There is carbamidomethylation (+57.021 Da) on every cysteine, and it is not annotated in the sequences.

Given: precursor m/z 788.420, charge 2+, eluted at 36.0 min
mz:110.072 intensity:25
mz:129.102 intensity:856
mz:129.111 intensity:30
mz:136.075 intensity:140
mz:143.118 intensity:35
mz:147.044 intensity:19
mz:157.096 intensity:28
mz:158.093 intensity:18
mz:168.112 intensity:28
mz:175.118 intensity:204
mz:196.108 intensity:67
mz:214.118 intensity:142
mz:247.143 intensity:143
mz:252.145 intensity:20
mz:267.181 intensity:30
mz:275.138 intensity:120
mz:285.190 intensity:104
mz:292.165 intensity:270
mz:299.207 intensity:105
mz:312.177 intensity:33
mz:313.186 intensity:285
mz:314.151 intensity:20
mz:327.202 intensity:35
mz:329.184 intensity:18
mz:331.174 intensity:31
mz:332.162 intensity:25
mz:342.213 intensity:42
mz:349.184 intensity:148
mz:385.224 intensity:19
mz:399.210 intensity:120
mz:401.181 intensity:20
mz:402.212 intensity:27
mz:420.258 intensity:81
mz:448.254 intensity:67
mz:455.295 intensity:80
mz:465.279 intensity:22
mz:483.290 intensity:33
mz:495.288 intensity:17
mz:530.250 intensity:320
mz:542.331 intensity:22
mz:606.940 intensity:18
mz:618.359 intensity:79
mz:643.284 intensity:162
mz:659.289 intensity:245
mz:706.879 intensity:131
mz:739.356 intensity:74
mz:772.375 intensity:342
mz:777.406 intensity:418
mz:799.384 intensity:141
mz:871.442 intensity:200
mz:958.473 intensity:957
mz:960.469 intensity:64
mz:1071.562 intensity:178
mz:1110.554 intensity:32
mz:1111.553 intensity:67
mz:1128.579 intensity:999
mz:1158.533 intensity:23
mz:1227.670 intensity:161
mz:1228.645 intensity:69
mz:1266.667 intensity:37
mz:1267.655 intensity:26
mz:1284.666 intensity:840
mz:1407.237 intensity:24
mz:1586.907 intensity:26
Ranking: {"YKGVGISVLEMSHR": "99%"}
Mods: none | Theoretical neutral mass: 1574.8239 Da | Bond coverage: 13 of 13 | Species: Homo sapiens | Measured neutral mass: 1574.825 Da
Explained peaks:
mz,ion
175.12,y_1
312.18,y_2
399.21,y_3
530.25,y_4
659.29,y_5
772.38,y_6
871.44,y_7
958.47,y_8
1071.56,y_9
1128.58,y_10
1284.67,y_12
706.88,y_13++
292.17,b_2
349.18,b_3
448.25,b_4
618.36,b_6
158.09,y_1-NH3
1111.55,y_10-NH3
1266.67,y_12-H2O
275.14,b_2-NH3
331.17,b_3-H2O
332.16,b_3-NH3
420.26,a_4
129.10,int GV-CO
157.10,int GV
214.12,int GVG
285.19,int KGV
327.20,int GVGI
342.21,int KGVG
110.07,H immonium
129.11,R immonium
136.08,Y immonium

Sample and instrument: The sample material stems from Homo sapiens. Fragmentation method: HCD.